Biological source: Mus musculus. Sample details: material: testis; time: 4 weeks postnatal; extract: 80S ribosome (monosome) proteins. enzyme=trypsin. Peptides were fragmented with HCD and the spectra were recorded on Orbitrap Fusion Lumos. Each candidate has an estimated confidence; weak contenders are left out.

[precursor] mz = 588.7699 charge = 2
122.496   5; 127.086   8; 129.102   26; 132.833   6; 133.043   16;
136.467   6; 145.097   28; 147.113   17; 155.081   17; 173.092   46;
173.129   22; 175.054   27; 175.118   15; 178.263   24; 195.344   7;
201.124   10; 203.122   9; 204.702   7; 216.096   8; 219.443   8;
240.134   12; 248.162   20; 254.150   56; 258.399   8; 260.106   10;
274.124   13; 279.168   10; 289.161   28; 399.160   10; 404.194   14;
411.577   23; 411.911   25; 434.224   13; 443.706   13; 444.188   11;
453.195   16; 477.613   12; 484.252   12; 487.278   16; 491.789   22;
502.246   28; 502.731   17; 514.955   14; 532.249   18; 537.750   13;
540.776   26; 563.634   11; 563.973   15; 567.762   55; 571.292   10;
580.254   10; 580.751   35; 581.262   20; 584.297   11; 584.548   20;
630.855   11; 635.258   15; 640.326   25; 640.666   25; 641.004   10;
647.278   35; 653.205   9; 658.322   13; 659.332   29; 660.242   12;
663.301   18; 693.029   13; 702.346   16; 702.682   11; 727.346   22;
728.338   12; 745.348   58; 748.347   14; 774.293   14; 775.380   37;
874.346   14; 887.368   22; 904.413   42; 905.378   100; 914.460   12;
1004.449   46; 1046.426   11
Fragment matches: 484.252 = y4; 571.292 = y5 +S; 658.322 = y6 +S; 745.348 = y7 +S; 905.378 = y8 +C[Carbamidomethyl]; 453.195 = y8(2+); 1004.449 = y9 +V; 502.731 = y9(2+); 173.092 = b2 +AT; 727.346 = y7-H2O; 887.368 = y8-H2O; 444.188 = y8-H2O(2+); 155.081 = b2-H2O; 254.150 = b3-H2O; 145.097 = a2; 580.254 = parent-NH3(2+); 399.160 = int(SSSH); 133.043 = C(cam) immonium
Candidate sequences:
1. ATVC[Carbamidomethyl]SSSHTNI (prob. 99%)
Mass error: +1.0 ppm | Bonds covered: 6 of 10 | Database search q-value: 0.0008 | Protein's organism: Mus musculus | Measured neutral mass: 1175.525 Da | Residues the ladder does not order: A1-T2, H8-I11